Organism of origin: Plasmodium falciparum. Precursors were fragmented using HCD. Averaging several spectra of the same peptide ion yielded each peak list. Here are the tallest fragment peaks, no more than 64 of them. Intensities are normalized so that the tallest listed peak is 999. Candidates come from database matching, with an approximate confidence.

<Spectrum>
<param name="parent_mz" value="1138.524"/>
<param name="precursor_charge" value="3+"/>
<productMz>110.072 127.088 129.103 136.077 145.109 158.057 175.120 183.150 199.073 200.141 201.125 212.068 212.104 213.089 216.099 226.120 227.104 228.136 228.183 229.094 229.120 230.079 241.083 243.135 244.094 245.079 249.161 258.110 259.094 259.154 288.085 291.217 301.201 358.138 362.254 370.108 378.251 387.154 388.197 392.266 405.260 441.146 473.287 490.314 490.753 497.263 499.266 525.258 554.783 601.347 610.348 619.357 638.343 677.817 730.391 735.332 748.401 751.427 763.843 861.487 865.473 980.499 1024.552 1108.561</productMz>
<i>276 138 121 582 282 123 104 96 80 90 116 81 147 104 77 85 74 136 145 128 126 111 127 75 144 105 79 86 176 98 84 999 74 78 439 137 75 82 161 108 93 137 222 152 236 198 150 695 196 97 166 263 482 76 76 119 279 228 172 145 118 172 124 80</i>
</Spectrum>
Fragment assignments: y1 +K[iTRAQ4plex] = 291.217 | y2 +A = 362.254 | y3 +Q = 490.314 | y4 +E = 619.357 | y5 +E = 748.401 | y6 +I = 861.487 | y7 +Y = 1024.552 | b1 +[iTRAQ4plex]-N = 259.154 | b2 +E = 388.197 | b3 +H = 525.258 | b4 +L = 638.343 | b5 +L = 751.427 | b6 +N = 865.473 | b7 +D = 980.499 | b7^2 = 490.753 | b8 +Q = 1108.561 | b8^2 = 554.783 | b10^2 +MD = 677.817 | b11^2 +D = 735.332 | b12^2 +G = 763.843 | y3-17 = 473.287 | y4-18 = 601.347 | y5-18 = 730.391 | a3 = 497.263 | a4 = 610.348 | internal LN-28 = 200.141 | internal VE-28 = 201.125 | internal DQ-28 = 216.099 | internal LN = 228.136 | internal VE = 229.120 | internal ND = 230.079 | internal EE-18 = 241.083 | internal IE = 243.135 | internal DQ = 244.094 | internal ED = 245.079 | internal EQ = 258.110 | internal EE = 259.094 | internal DDG = 288.085 | internal NDQ = 358.138 | internal EEQ = 387.154 | imm. H = 110.072 | imm. Y = 136.077 | cleaved tag = 145.109
Peptide: [iTRAQ4plex]-NEHLLNDQMDDGVEDYVEEYIEEQAK[iTRAQ4plex]
P(correct): 0.99
Modifications: an iTRAQ 4-plex tag on the N-terminus and an iTRAQ 4-plex tag on K26
Intensity explained: 79%